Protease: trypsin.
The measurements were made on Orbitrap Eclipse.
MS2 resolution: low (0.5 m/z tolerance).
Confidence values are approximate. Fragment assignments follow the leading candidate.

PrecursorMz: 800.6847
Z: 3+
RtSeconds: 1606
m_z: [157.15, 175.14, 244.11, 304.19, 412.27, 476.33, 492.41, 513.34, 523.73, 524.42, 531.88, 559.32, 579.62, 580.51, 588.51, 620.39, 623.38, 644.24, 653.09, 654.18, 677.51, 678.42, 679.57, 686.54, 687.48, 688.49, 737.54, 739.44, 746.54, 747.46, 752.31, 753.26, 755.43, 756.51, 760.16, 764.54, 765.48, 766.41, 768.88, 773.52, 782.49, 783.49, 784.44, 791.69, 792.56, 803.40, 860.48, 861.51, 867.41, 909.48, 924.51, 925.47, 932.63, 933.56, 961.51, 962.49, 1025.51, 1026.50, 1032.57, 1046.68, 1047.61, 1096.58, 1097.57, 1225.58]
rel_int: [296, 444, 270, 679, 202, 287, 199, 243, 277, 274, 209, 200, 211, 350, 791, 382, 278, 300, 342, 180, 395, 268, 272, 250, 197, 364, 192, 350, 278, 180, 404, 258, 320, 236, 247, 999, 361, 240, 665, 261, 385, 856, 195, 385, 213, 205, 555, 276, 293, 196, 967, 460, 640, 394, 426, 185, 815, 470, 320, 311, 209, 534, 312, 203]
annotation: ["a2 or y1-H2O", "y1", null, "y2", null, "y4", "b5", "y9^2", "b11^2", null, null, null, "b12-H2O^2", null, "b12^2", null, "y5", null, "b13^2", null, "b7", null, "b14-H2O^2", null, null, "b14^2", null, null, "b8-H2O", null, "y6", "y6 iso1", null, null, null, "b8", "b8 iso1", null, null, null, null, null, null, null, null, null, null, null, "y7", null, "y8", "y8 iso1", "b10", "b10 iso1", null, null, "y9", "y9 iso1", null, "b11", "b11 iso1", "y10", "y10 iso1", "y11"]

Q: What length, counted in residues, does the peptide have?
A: It has 23 residues.

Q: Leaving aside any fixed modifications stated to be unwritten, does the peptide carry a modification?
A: Yes, it is modified: oxidation on M19.

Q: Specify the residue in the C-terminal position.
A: Arginine, symbol R.

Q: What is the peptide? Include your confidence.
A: LAGLHGQSPANEEATGDEM(+15.99)GDER 99%